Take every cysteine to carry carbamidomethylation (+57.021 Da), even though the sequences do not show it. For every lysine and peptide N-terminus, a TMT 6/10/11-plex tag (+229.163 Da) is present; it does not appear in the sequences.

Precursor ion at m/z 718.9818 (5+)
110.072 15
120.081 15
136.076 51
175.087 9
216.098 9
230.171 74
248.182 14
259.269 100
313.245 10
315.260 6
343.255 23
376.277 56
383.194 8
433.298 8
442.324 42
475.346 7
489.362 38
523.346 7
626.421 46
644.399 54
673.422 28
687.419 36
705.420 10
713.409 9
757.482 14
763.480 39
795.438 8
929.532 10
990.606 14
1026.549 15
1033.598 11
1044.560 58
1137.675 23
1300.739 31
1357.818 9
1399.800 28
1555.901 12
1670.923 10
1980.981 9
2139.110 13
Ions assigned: 376.277 (y1), 489.362 (y2), 626.421 (y3), 763.480 (y4), 990.606 (y6), 1137.675 (y7), 1300.739 (y8), 1399.800 (y9), 1555.901 (y11), 1670.923 (y12), 343.255 (b1), 442.324 (b2), 644.399 (b3), 757.482 (b4), 929.532 (b6), 1044.560 (b7), 1026.549 (b7-H2O), 315.260 (a1), 216.098 (internal NT), 110.072 (imm H), 120.081 (imm F), 136.076 (imm Y), 230.171 (cleaved tag)
First choice: LVW[Oxidation]LGDDYAALNTNEDGVVYFNIHHIK, probability 90%
Elemental formula: C160[13C]8H250N38[15N]2O47 | Calculated mass: 3589.8611 Da | Mass error: +3.2 ppm | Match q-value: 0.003 | From protein: Spore coat protein B (cotB, P07789) | Neutral mass: 3589.873 Da | Residues whose order the peaks leave open: G5-D6, Y8-E15, G17-V18, N22-I23

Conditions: Sample source (organism): Bacillus subtilis PY79. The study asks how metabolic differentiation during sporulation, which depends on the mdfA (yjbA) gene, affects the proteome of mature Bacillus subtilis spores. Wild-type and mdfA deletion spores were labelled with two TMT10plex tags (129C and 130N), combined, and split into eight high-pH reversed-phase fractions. For digestion, trypsin was used. Instrument of acquisition: Orbitrap Fusion.